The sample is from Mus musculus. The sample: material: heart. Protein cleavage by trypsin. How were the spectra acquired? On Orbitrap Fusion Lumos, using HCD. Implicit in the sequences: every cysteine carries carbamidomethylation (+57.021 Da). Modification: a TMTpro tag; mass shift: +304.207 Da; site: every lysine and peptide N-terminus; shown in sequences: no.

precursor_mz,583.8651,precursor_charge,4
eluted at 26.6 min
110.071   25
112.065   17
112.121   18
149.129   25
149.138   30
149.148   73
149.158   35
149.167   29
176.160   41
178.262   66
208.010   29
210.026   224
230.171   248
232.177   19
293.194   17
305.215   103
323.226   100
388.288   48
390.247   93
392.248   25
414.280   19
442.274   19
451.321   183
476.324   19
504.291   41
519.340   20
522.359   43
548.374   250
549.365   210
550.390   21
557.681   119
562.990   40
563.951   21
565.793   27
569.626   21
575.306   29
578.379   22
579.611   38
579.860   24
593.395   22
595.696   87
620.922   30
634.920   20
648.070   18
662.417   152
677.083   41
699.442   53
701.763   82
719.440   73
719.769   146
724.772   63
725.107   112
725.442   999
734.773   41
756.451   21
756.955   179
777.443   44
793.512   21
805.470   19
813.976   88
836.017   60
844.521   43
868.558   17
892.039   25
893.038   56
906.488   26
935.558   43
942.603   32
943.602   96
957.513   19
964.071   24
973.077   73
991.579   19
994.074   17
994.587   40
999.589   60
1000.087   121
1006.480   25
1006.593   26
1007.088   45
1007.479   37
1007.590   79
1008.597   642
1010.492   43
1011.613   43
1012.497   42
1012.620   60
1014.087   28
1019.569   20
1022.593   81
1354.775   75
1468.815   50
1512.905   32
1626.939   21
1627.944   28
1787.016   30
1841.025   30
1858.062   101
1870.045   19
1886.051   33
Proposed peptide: SGKKLEDNPK, confident
Calculated mass: 2331.4268 Da | Error: +1.9 ppm | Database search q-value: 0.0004 | Source protein: Elongation factor 1-alpha 2 (Eef1a2, P62631) | Residues: 383-392 | Neutral mass: 2331.431 Da
Fragment ions:
451.321	y_1 +K
548.374	y_2 +P
662.417	y_3 +N
777.443	y_4 +D
906.488	y_5 +E
1019.569	y_6 +L
392.248	b_1 +S
476.324	b_5^3
519.340	b_6^3 +E
836.017	b_7^2 +D
557.681	b_7^3
893.038	b_8^2 +N
595.696	b_8^3
579.611	precursor-NH3^4
305.215	whole tag
579.860	precursor-NH3^4 13C